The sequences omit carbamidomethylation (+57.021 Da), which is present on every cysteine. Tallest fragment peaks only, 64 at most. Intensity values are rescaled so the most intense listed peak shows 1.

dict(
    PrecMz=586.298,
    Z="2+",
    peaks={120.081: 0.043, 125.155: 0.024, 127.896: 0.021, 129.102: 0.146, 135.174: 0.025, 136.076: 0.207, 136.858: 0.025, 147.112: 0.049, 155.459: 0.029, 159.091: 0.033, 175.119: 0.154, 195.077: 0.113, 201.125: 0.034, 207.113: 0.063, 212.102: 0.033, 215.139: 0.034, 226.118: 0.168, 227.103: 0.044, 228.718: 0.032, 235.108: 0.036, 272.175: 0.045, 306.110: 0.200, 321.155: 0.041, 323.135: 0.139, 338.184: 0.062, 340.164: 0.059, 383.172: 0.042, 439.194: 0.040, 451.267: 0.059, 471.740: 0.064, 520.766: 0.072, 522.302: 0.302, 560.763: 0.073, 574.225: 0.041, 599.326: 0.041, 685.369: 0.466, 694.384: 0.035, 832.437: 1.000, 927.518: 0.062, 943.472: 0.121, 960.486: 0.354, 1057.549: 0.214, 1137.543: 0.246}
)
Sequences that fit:
1. NPQFYAIYR [0.99]
PTMs: none; Chemical formula: C56H78N14O14; Explained intensity: 73%; Bond coverage: 8 of 8; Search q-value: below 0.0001; Source protein: Antichymotrypsin-2-like isoform X6 (LOC113492637, A0A7E5VCJ5); Position in protein: 406-414; Species: Trichoplusia ni
Ions assigned:
imm F 120.081
imm Y 136.076
y(1) 175.119
b(2)-NH3 195.077
int(YA-CO) 207.113
b(2) 212.102
int(PQ) 226.118
int(YA) 235.108
y(2)-NH3 321.155
b(3)-NH3 323.135
y(2) 338.184
b(3) 340.164
y(3) 451.267
y(8)-NH3^2+ 520.766
y(4) 522.302
y(5) 685.369
y(6) 832.437
y(7)-NH3 943.472
y(7) 960.486
y(8) 1057.549

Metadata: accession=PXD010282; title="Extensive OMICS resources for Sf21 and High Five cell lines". Organisms in this study: Spodoptera frugiperda and Trichoplusia ni. Enzymatic digestion was performed using trypsin. The software merged each recognised isotope cluster into one peak at charge 1.